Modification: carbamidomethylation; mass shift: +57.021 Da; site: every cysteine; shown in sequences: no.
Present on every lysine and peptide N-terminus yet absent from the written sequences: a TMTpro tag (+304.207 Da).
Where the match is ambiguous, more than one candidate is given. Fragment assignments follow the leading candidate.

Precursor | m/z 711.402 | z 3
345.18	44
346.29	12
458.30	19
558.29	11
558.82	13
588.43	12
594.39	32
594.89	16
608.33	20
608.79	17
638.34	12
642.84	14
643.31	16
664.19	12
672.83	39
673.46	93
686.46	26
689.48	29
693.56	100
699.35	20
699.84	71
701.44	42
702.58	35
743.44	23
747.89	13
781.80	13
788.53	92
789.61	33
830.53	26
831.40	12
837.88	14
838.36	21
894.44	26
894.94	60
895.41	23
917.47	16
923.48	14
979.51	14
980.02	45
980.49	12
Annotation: y(3) +GLR at 345.18; y(4) +I at 458.30; y(6) +DL at 686.46; y(7) +G at 743.44; y(8) +S at 830.53; y(9) +S at 917.47; y(13)++ at 672.83; b(3) +GIL at 588.43; b(4) +L at 701.44; b(5) +S at 788.53; b(9)++ at 608.33; b(14)++ at 837.88; b(15)++ +I at 894.94; b(16)++ +G at 923.48; b(17)++ +L at 980.02; b(10)-H2O++ at 642.84; b(5) isotope at 789.61; y(8) isotope at 831.40
Hits:
1. GILLSPQDSSSGDLIGLR, probability 0.99
Explained intensity: 47%
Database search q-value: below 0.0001
Protein's organism: Streptomyces formicae
Observed mass: 2131.184 Da
Order taken from the database: G1-L3, P6-S9, D13-L14

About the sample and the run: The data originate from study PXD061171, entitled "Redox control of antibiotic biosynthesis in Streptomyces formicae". The analysed material came from Streptomyces formicae. The study examines how the formicamycin biosynthetic gene cluster in Streptomyces formicae is regulated by its pathway-specific regulators, including the redox-sensitive MarR-family repressor ForJ. Whole-cell proteomics compared wild type with a forJ deletion mutant grown on solid medium, using TMT16plex multiplexing with high-pH reversed-phase fractionation. Recorded for this sample: material: whole-cell biomass; medium: SFM agar; time: 5 days growth. Protein cleavage by trypsin. Tandem mass spectra were obtained on Orbitrap Eclipse by means of CID fragmentation. Fragments were measured at unit resolution, so match them within 0.5 m/z.